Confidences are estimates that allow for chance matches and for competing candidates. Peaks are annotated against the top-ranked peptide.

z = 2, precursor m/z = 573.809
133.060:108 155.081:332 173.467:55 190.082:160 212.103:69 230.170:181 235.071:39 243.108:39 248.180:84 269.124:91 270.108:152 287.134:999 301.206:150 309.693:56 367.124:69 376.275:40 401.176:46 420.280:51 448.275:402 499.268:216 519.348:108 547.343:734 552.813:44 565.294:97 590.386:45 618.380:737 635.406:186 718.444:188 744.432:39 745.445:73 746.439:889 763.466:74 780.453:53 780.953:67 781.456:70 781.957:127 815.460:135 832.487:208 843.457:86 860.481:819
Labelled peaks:
y1 +N 133.060
y2 +G 190.082
y3 +P 287.134
y4 +N 401.176
b1 +(tmt)-A 301.206
b2 +F 448.275
b3 +V 547.343
b4 +A 618.380
b5 +Q 746.439
b6 +N 860.481
y3-18 269.124
y3-17 270.108
b6-17 843.457
a2 420.280
a3 519.348
a4 590.386
a5 718.444
a6 832.487
p-17^2+ 565.294
int PG 155.081
int NP 212.103
int QN 243.108
cleaved tag 230.170
Top hit: (tmt)-AFVAQNPGN (firm)
PTMs: a TMT 6/10/11-plex tag on the N-terminus | Chemical formula: C48[13C]4H80N13[15N]O15 | Monoisotopic mass: 1145.6032 Da | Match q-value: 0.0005 | Species: Chaetomium thermophilum | Neutral mass: 1145.603 Da | Order taken from the database: none

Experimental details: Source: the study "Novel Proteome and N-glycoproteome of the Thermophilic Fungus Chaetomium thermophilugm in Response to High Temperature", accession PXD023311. Derived from Thermochaetoides thermophila. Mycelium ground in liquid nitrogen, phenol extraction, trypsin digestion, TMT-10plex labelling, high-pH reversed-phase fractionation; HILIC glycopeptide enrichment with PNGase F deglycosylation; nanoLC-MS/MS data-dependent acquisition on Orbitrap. Conditions of this sample: strain: CGMCC 3.17990; material: mycelium; medium: CCM medium; time: 3 days growth; temperature: 30, 50 and 55 °C mixed in one TMT set; fraction: 6. The sample was digested using trypsin. The instrument was Q Exactive Plus, and the fragmentation method was HCD.